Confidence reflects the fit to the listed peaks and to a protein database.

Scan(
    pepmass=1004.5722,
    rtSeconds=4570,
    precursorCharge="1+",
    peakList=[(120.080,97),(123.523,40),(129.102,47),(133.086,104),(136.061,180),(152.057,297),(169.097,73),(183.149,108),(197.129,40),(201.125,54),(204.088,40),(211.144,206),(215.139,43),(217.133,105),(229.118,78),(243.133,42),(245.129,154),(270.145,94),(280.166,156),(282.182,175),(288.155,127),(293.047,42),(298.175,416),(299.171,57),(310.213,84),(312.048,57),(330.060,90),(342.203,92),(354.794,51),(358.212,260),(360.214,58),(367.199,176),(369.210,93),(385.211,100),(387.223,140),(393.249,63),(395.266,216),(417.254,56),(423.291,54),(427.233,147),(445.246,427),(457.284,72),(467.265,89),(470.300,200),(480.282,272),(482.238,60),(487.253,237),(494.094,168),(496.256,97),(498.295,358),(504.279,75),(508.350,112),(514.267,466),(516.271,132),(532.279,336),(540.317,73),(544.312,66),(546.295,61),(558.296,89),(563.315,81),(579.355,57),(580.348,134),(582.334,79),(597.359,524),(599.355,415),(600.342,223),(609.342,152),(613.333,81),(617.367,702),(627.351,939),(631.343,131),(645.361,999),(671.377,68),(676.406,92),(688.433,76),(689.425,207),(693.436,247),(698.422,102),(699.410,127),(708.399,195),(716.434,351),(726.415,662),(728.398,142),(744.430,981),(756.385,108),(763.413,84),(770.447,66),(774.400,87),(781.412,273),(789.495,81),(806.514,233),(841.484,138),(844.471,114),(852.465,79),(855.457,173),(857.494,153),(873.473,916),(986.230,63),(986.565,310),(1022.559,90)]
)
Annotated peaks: 360.214: y3 +VEI | 857.494: y8 | 245.129: b2 +FP | 358.212: b3 +L | 445.246: b4 +S | 532.279: b5 +S | 645.361: b6 +I | 744.430: b7 +V | 873.473: b8 +E | 243.133: y2-H2O | 342.203: y3-H2O | 427.233: b4-H2O | 514.267: b5-H2O | 627.351: b6-H2O | 726.415: b7-H2O | 855.457: b8-H2O | 217.133: a2 | 504.279: a5 | 617.367: a6 | 716.434: a7 | 986.565: p-H2O | 270.145: int(LSS-H2O) | 280.166: int(PLS-H2O) | 288.155: int(LSS) | 298.175: int(PLS) | 385.211: int(PLSS) | 387.223: int(SSIV) | 498.295: int(PLSSI) | 597.359: int(PLSSIV) | 120.080: imm(F)
Best candidate: FPLSSIVEI, probability 0.99
Modified residues: none | Bonds covered: 8 of 8 | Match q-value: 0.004 | Precursor neutral mass: 1003.565 Da | Residues the ladder does not order: none

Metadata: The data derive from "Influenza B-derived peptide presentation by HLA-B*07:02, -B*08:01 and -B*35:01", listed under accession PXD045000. In terms of species, the sample is from Homo sapiens. Recorded for this sample: strain: C1R.B*35:01; material: B-lymphoblastoid cells; genotype: transfected with HLA-B*35:01; treatment: uninfected; extract: HLA class I peptides immunopurified with W6/32 antibody; fraction: pool 1. Proteolytic digestion was not part of the sample preparation. Measurements were performed with Q Exactive as the instrument.